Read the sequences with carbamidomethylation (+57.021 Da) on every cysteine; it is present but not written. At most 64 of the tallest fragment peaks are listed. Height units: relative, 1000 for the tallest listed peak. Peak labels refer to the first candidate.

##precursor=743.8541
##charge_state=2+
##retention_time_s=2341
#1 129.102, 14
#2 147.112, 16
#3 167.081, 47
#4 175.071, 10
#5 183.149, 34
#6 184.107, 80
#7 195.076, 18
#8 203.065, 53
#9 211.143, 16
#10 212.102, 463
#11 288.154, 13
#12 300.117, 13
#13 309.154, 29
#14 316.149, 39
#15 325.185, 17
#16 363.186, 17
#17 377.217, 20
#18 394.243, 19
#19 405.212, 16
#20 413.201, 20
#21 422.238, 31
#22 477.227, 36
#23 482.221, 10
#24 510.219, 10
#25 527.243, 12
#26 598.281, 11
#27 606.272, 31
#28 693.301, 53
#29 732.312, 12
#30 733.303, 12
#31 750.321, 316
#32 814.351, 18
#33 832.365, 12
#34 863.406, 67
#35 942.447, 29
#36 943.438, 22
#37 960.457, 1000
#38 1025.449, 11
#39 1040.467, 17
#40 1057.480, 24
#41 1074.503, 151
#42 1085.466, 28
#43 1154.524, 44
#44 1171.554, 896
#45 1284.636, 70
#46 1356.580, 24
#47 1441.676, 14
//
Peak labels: y1 +K 147.112, y3 +SE 363.186, y4 +N 477.227, y5 +E 606.272, y6 +S 693.301, y7 +G 750.321, y8 +I 863.406, y9 +P 960.457, y10 +N 1074.503, y11 +P 1171.554, y12 +I 1284.636, b2 +SD 203.065, b3 +I 316.149, b4 +P 413.201, b5 +N 527.243, y1-H2O 129.102, y7-H2O 732.312, y7-NH3 733.303, y9-H2O 942.447, y9-NH3 943.438, y10-NH3 1057.480, y11-NH3 1154.524, b5-NH3 510.219, a2 175.071, a3 288.154, int IP-CO 183.149, int PN-CO 184.107, int IP 211.143, int PN 212.102, int PNP 309.154, int IPN 325.185, int IPNP 422.238, int PIGSEN 598.281
Peptide call: SDIPNPIGSENSEK
Est. probability: 0.99
Chemical formula: C61H99N17O26
Calculated mass: 1485.6947 Da
Bonds covered: 11 of 13
Source protein: Alpha-S1-casein (CSN1S1, P02662)

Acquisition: Biological source: Mus musculus. Sample details: extract: 80% acetonitrile supernatant, HLB solid phase extraction, reduced and alkylated peptides. Prep note: protease digestion skipped. Instrument = Q Exactive.